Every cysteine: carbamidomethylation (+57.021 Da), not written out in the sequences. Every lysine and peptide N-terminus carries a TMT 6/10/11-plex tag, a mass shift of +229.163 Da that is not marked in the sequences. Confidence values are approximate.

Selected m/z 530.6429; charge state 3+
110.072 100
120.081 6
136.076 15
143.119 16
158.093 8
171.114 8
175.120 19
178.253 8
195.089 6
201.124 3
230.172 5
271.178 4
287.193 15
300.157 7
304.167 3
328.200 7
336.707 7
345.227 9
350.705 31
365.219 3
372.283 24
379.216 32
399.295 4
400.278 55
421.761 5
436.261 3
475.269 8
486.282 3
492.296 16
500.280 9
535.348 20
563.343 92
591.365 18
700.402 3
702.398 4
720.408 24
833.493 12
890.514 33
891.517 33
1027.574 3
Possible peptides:
1. GIYHGLEVFGIR (99%)
Monoisotopic mass: 1588.8929 Da
Precursor mass error: +8.8 ppm
Protein match: ATP-dependent 6-phosphofructokinase (pfkA, B8FYU5)
Position in protein: 31-42
Species: Desulfitobacterium hafniense
Measured neutral mass: 1588.907 Da
Residues whose order the peaks leave open: G10-I11
Fragment matches: imm(H) at 110.072 | imm(F) at 120.081 | imm(Y) at 136.076 | int(GL-CO) at 143.119 | y(1)-NH3 at 158.093 | int(GL) at 171.114 | y(1) at 175.120 | int(HG) at 195.089 | tag ion at 230.172 | y(2)-NH3 at 271.178 | b(1) at 287.193 | int(GLE) at 300.157 | int(VFG) at 304.167 | y(3)-NH3 at 328.200 | y(3) at 345.227 | b(4)++ at 350.705 | a(2) at 372.283 | b(5)++ at 379.216 | b(2) at 400.278 | y(4)-NH3 at 475.269 | y(4) at 492.296 | b(7)++ at 500.280 | a(3) at 535.348 | b(3) at 563.343 | y(5) at 591.365 | b(4) at 700.402 | y(6)-H2O at 702.398 | y(6) at 720.408 | y(7) at 833.493 | y(8) at 890.514 | y(8) iso1 at 891.517 | y(9) at 1027.574

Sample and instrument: The sample under study is from Desulfitobacterium hafniense DCB-2. Protein cleavage by trypsin. Mass spectrometer: Orbitrap Fusion Lumos. Fragmentation method: HCD.